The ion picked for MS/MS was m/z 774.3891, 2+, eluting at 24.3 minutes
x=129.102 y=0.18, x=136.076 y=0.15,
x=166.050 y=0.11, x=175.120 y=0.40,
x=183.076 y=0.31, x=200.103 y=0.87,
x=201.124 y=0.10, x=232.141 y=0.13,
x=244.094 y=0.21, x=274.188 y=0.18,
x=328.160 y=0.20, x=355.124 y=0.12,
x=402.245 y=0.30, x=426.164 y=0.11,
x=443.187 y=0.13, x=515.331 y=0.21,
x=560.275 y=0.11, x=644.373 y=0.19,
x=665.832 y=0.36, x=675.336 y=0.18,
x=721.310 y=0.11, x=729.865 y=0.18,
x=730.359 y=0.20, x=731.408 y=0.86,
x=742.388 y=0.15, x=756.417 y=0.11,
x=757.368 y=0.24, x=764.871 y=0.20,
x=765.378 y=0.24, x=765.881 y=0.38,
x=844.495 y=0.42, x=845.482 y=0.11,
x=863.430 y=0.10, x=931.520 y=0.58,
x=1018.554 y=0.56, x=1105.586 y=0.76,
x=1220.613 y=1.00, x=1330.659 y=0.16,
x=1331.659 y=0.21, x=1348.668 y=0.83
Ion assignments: 175.12 y1 +R, 274.19 y2 +V, 402.25 y3 +Q, 515.33 y4 +L, 644.37 y5 +E, 731.41 y6 +S, 844.50 y7 +L, 931.52 y8 +S, 1018.55 y9 +S, 1105.59 y10 +S, 1220.61 y11 +D, 1348.67 y12 +Q, 200.10 b2 +AQ, 328.16 b3 +Q, 443.19 b4 +D, 1330.66 y12-H2O, 1331.66 y12-NH3, 665.83 y12-H2O^2+, 729.87 y13-H2O^2+, 730.36 y13-NH3^2+, 183.08 b2-NH3, 426.16 b4-NH3, 765.38 precursor-H2O^2+, 765.88 precursor-NH3^2+, 201.12 SL internal, 244.09 QD internal
Top candidate: AQQDSSSLSELQVR (confidence 99%)
Modifications: none; Elemental formula: C62H106N20O26; Theoretical neutral mass: 1546.7587 Da; Precursor mass error: +3.2 ppm; Explained intensity: 83%; Neutral mass: 1546.764 Da; Residues whose order the peaks leave open: A1-Q2

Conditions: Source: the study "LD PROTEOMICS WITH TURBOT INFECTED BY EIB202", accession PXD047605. Sample organism: Scophthalmus maximus. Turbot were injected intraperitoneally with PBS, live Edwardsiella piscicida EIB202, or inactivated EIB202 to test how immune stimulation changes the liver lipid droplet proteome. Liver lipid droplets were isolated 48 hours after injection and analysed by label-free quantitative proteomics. Conditions of this sample: material: liver lipid droplets; time: 48 hours post-injection; treatment: PBS injection (control). Peptides were generated by digestion with trypsin. Spectra from Q Exactive HF, fragmentation method HCD.